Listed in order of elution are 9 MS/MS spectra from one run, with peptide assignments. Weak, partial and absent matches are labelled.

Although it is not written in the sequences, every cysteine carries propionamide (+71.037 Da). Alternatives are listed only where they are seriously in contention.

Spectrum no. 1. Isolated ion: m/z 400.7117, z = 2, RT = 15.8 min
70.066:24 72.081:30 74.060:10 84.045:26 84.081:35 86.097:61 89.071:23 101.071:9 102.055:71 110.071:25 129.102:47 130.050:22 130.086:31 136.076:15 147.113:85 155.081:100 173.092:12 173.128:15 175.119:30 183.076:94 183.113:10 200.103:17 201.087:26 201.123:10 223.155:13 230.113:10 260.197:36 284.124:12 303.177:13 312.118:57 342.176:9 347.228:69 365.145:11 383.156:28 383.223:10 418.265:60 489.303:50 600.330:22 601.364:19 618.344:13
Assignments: y1 +K 147.11 | y2 +I 260.20 | y3 +S 347.23 | y4 +A 418.27 | y5 +A 489.30 | y6 +E[-18.0106] 600.33 | b2 +EA 201.09 | b3 +E[-18.0106] 312.12 | b4 +A 383.16 | y1-H2O 129.10 | y1-NH3 130.09 | y4-NH3^2 201.12 | b2-H2O 183.08 | b4-H2O 365.15 | a1 102.06 | a2 173.09 | a3 284.12 | internal-AAS 230.11 | E-H2O immonium 84.05 | K-NH3 immonium 84.08 | L/I immonium 86.10
Sequence: EAE[-18.0106]AASIK - more likely than not; else E[-18.0106]AEAASIK - less likely

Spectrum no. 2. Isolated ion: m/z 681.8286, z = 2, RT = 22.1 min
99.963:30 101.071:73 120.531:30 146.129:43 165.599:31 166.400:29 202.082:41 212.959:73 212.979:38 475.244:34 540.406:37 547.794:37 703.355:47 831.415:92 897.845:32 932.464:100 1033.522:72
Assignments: y4 475.24 | y6 +VQ[+0.9840] 703.36 | y8 +GA 831.42 | y9 +T 932.46 | y10 +T 1033.52 | b2 +SN 202.08 | Q immonium 101.07
Sequence: SNQTTGAVQ[+0.9840]DNVK - highly likely; else SNQTTGAVQDN[+0.9840]VK - less likely

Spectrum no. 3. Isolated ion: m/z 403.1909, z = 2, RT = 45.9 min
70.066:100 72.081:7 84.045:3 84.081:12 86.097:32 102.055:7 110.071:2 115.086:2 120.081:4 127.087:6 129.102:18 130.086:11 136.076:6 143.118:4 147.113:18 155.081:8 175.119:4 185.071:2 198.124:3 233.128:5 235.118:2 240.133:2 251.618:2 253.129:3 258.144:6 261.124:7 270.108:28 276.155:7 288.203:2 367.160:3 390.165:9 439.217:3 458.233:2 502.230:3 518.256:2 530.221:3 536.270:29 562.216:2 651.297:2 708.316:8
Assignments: y1 +K 147.11 | y2 +E 276.16 | y3 +Y 439.22 | y4 +P 536.27 | y5 +D 651.30 | y6 +G 708.32 | b2 +PG 155.08 | b3 +D 270.11 | b4 +P 367.16 | b5 +Y 530.22 | y1-H2O 129.10 | y1-NH3 130.09 | y2-H2O 258.14 | y4-H2O 518.26 | a2 127.09 | a5 502.23 | internal-PY-CO 233.13 | internal-PY 261.12 | internal-PYE 390.17 | P immonium 70.07 | E-H2O immonium 84.05 | K-NH3 immonium 84.08 | E immonium 102.06 | Y immonium 136.08
Sequence: PGDPYEK - almost certain

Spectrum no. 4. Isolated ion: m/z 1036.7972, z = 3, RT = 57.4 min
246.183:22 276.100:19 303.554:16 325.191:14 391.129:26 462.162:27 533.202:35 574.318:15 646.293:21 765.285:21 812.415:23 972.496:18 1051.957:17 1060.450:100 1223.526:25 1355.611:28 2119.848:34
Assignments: y2 +VK 246.18 | y7 812.42 | y12 1355.61 | y19^2 1060.45 | b2 +M[+15.9949]Q 276.10 | b3 +D 391.13 | b4 +A 462.16 | b5 +A 533.20 | b6 +I 646.29 | y19-NH3^2 1051.96
Sequence: M[+15.9949]QDAAIQTIPSCGSFDGDQQDHNLSDVK selected as M+1 - highly likely

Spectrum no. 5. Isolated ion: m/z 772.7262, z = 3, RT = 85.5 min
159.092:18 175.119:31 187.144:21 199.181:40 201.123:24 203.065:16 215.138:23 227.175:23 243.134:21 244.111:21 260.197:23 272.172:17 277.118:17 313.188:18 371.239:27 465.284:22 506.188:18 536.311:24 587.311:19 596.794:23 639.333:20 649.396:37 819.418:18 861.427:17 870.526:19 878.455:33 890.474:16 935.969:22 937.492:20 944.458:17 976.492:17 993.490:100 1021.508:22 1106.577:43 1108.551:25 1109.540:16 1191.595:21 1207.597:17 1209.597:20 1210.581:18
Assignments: y1 +R 175.12 | y7 819.42 | y8 +A 890.47 | y9 +M 1021.51 | b2 +GW 244.11 | y5-NH3 587.31 | W immonium 159.09
Sequence: GWEADGPPAVLSIMAQSTSIQR selected as M+2 - about even

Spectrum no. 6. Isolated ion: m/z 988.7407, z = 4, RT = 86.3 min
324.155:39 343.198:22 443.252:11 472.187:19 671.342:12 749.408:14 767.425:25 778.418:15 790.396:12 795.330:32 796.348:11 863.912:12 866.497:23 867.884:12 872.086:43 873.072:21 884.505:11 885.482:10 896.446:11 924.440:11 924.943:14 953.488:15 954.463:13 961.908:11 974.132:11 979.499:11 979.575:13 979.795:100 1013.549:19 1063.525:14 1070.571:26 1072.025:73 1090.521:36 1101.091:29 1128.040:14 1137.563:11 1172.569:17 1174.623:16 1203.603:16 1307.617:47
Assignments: y8 790.40 | y10 +HY 1090.52 | y11 +I 1203.60 | y20^2 1072.03 | y24^2 1307.62 | y24^3 872.09 | y27^3 +PPE 979.80 | b3 +TLQ 343.20 | b8 884.51 | b9 +E 1013.55 | y20-NH3^2 1063.53 | y21-NH3^2 1128.04 | b7-H2O 767.43 | b8-H2O 866.50 | internal-EPP 324.16 | internal-EPCA 472.19
Sequence: TLQVETLVEPPEPCAEPATFGDTLHIHYSGSLVDGR selected as M+2 - highly likely

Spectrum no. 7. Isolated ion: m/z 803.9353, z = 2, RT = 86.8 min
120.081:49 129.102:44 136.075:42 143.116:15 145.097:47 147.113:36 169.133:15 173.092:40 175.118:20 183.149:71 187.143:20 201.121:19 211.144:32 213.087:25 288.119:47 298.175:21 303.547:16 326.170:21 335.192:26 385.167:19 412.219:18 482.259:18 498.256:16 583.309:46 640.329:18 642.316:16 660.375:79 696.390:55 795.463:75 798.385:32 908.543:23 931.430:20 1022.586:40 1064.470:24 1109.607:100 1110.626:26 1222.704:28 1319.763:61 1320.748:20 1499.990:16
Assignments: y1 +K 147.11 | y3 +ST 335.19 | y4 +F 482.26 | y5 +T 583.31 | y6 +L 696.39 | y7 +V 795.46 | y8 +L 908.54 | y9 +N 1022.59 | y10 +S 1109.61 | y11 +L 1222.70 | y12 +P 1319.76 | y12^2 660.38 | b2 +TA 173.09 | b3 +D 288.12 | b4 +P 385.17 | b5 +L 498.26 | y1-H2O 129.10 | a2 145.10 | internal-PL-CO 183.15 | internal-LS 201.12 | internal-PL 211.14 | internal-DP 213.09 | internal-PLS 298.18 | internal-DPL 326.17 | internal-PLSN 412.22 | F immonium 120.08
Sequence: TADPLSNLVLTFSTK - almost certain

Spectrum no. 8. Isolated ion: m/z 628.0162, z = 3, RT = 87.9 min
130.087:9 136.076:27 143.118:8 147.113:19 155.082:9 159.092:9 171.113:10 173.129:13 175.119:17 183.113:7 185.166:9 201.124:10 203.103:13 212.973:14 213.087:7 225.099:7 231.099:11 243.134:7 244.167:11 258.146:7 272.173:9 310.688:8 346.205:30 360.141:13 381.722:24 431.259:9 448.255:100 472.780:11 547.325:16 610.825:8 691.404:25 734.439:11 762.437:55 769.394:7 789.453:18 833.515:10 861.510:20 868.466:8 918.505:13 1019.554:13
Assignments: y1 +K 147.11 | y4 +PGF 448.26 | y5 +V 547.33 | y7 +EI 789.45 | y8 +E 918.51 | y9 +T 1019.55 | b6^2 310.69 | b7 +A 691.40 | b7^2 346.21 | b8 +A 762.44 | b8^2 381.72 | b9 +V 861.51 | b9^2 431.26 | b12^2 +TEE 610.83 | y1-NH3 130.09 | b10-H2O^2 472.78 | a9 833.52 | internal-IG-CO 143.12 | internal-PG 155.08 | internal-IG 171.11 | internal-VT-CO 173.13 | internal-VT-H2O 183.11 | internal-VT 201.12 | internal-TE-CO 203.10 | internal-TE-H2O 213.09 | internal-TE 231.10 | internal-EI 243.13 | internal-TEE 360.14
Sequence: RHVIGGAAVTEEIVPGFK selected as M+2 - almost certain

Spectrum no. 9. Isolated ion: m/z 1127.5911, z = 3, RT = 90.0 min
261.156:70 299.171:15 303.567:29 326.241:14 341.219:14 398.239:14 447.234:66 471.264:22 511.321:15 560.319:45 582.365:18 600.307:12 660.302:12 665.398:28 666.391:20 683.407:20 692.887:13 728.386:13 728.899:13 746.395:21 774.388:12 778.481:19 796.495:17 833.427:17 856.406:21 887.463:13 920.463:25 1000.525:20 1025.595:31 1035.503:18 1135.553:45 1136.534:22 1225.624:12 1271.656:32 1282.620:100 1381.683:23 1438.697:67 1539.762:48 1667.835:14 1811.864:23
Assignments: y2 +NK 261.16 | y3 +W 447.23 | y4 +L 560.32 | y5 +W 746.40 | y6 +S 833.43 | y7 +S 920.46 | y9 +TN 1135.55 | y10 +F 1282.62 | y11 +V 1381.68 | y12 +G 1438.70 | y13 +T 1539.76 | y15 +GA 1667.84 | y17 +GS 1811.86 | b3 +VII 326.24 | b5 +NA 511.32 | b6 +A 582.37 | b7 +T 683.41 | b8 +L 796.50 | b11 +TGA 1025.60 | b13 +MD 1271.66 | b7-H2O 665.40 | b7-NH3 666.39 | b8-H2O 778.48 | internal-INA 299.17 | internal-IIN 341.22
Sequence: VIINAATLTGAMDIALGSGATGVFTNSSWLWNK selected as M+1 - almost certain

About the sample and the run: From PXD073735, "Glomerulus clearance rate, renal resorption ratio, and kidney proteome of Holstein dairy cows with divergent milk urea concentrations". The origin of the sample is Bos taurus. Proteolysis: trypsin. The instrument in this experiment was Q Exactive HF.